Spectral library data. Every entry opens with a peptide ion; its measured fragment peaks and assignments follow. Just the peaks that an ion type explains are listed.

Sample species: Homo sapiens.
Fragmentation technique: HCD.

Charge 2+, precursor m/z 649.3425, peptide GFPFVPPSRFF
120.081: 0.043 "imm(F)"
177.103: 0.043 "a2"
217.134: 0.212 "int(FP-CO)"
245.129: 0.366 "int(FP)"
302.150: 0.048 "b3"
344.198: 0.101 "int(PFV)"
375.701: 0.090 "y6++"
421.224: 0.027 "a4"
438.246: 0.024 "int(PPSR)"
449.219: 0.033 "b4"
520.292: 0.071 "a5"
548.287: 0.026 "b5"
556.290: 0.010 "y4"
585.314: 0.014 "int(PPSRF)"
653.341: 0.063 "y5"
732.383: 0.030 "y6-H2O"
733.367: 0.063 "y6-NH3"
750.394: 1.000 "y6"
849.463: 0.135 "y7"
996.531: 0.079 "y8"
1093.583: 0.050 "y9"
How sure: 0.99